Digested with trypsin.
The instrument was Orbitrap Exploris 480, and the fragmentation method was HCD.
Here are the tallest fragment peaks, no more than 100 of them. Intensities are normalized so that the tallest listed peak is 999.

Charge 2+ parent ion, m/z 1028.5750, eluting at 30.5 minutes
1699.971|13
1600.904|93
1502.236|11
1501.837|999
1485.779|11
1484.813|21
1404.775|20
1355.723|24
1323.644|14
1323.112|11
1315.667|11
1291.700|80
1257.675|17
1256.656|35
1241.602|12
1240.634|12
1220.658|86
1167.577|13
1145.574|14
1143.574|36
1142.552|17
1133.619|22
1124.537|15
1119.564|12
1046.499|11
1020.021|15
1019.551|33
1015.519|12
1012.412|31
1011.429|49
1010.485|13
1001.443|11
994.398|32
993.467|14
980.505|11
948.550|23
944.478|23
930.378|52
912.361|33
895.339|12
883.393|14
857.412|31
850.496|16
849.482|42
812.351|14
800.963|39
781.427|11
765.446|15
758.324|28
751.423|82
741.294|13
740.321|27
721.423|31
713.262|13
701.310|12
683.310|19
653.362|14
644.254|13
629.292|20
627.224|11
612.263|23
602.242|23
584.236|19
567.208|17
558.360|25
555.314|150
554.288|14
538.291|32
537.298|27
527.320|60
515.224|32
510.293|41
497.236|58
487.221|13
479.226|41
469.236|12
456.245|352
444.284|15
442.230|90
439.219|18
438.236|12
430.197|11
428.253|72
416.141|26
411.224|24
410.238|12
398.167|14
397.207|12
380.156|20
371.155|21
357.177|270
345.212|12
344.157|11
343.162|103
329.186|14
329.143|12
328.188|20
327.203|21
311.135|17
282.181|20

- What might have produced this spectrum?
  LDQVVPIASNAVQYAQIVK
Est. probability: 0.99

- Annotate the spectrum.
  558.360 -> y5, 721.423 -> y6, 849.482 -> y7, 948.550 -> y8, 510.293 -> y9^2+, 1220.658 -> y11, 1291.700 -> y12, 1404.775 -> y13, 1501.837 -> y14, 751.423 -> y14^2+, 1600.904 -> y15, 800.963 -> y15^2+, 1699.971 -> y16, 850.496 -> y16^2+, 357.177 -> b3, 456.245 -> b4, 555.314 -> b5, 765.446 -> b7, 1484.813 -> y14-NH3, 438.236 -> b4-H2O, 439.219 -> b4-NH3, 537.298 -> b5-H2O, 538.291 -> b5-NH3, 428.253 -> a4, 527.320 -> a5, 282.181 -> PIA internal, 327.203 -> QVV internal, 343.162 -> DQV internal, 344.157 -> ASNA internal, 442.230 -> DQVV internal, 554.288 -> PIASNA internal

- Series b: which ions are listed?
  b3, b4, b5 and b7.

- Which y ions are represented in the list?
  y5, y6, y7, y8, y9, y11, y12, y13, y14, y15 and y16.

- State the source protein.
  Replicative DNA helicase (dnaB, A0A7Y4IJ84), residues 95 to 113; the same sequence is also encoded elsewhere (other genes: 1).